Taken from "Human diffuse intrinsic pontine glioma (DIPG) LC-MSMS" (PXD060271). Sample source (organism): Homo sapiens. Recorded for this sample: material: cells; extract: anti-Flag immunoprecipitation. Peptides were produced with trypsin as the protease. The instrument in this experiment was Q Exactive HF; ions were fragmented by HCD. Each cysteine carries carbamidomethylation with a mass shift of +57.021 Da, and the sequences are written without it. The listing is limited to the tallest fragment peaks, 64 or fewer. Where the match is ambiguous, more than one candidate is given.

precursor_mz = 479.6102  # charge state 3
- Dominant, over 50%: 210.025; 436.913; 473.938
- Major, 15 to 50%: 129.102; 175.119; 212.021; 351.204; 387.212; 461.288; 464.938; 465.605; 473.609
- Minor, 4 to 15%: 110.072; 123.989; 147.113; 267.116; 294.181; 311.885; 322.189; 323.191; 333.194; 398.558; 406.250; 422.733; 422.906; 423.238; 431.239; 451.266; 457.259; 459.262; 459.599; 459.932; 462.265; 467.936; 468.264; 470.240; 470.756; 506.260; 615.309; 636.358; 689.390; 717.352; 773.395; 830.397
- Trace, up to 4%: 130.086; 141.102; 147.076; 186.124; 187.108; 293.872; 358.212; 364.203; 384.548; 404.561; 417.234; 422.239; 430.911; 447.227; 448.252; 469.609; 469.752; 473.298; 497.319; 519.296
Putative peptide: RSRPETGRPRPK (strong, 90%)
Molecular formula: C59H105N25O17; Calculated monoisotopic mass: 1435.8120 Da; Intensity explained: 25%; Bonds covered: 4 of 11; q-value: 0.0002; Measured neutral mass: 1435.809 Da; Stretches of unproven order: R1-R3, P4-E5, T6-R8, P9-P11
Identified fragments:
mz,ion
129.102,y1-H2O
130.086,y1-NH3
147.113,y1
406.250,y7++
470.756,b8++
473.609,parent-H2O+++
473.938,parent-NH3+++
497.319,y4
519.296,y9++